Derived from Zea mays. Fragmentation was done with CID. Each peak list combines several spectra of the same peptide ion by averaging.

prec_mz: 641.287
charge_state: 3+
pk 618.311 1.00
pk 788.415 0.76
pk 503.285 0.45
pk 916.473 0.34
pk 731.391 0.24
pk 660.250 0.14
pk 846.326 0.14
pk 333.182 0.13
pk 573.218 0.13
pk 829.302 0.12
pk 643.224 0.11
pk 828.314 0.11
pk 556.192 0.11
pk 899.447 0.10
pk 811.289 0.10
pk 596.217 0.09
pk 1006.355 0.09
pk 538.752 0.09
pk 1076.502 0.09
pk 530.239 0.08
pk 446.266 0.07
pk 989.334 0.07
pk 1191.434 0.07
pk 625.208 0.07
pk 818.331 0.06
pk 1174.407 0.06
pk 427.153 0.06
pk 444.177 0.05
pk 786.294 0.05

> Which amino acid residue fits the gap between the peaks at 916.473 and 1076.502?
The match is cysteine (C) with carbamidomethylation: gap 160.029, residue mass 160.031.

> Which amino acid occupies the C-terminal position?
Arginine (R)

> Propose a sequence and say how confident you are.
#1 AGSNNESWC[+57.0215]QGLDGLASR (near certain)

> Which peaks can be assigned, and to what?
618.311: y6, 788.415: y8, 503.285: y5, 916.473: y9, 731.391: y7, 660.250: b7, 846.326: b8, 333.182: y3, 573.218: b6, 829.302: b8-NH3, 643.224: b7-NH3, 828.314: b8-H2O, 556.192: b6-NH3, 899.447: y9-NH3, 1006.355: b9, 538.752: y10++, 1076.502: y10, 530.239: y10-NH3++, 446.266: y4, 989.334: b9-NH3, 1191.434: b11, 818.331: a8, 1174.407: b11-NH3, 427.153: b5-NH3, 444.177: b5

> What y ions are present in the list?
y3, y4, y5, y6, y7, y8, y9 and y10.